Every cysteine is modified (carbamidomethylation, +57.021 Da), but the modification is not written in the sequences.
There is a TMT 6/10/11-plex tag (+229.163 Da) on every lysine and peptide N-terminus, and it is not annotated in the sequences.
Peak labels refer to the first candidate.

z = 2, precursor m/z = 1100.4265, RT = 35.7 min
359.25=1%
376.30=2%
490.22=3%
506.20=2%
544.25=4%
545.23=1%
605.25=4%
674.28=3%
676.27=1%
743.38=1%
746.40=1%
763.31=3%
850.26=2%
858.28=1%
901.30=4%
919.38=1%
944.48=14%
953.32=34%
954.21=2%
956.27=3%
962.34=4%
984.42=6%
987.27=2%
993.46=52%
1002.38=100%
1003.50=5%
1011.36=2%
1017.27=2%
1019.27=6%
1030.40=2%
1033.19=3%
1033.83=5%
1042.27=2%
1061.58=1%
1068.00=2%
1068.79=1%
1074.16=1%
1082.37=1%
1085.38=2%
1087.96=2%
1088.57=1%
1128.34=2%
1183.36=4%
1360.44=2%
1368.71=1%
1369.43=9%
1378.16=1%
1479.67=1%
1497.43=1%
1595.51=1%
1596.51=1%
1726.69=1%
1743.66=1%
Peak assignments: y2 (490.22), b3 (605.25), b4-H3PO4 (674.28), y4 (676.27), y5 (763.31), y7-H3PO4 (919.38), b6-H3PO4 (956.27), b7-H3PO4 (1085.38), b7 (1183.36), y11-H3PO4 (1497.43), y12-H3PO4 (1596.51), y13-H3PO4 (1743.66)
Proposed peptide: EFVS(ph)S(ph)DES(ph)SSGENK, probability 0.75 / EFVS(ph)S(ph)DESS(ph)SGENK, probability 0.15 / something else, probability 0.10
Source protein: FACT complex subunit SSRP1 (SSRP1, Q08945)
Residues: 664-677
Protein's organism: Homo sapiens

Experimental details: In terms of species, the sample is from Homo sapiens. Conditions of this sample: strain: HEK293T; material: cells; extract: phosphopeptide enrichment (Fe-NTA); fraction: 2. The digestion used trypsin. The instrument in this experiment was Orbitrap Fusion Lumos; ions were fragmented by CID. Fragments were measured at unit resolution, so match them within 0.5 m/z.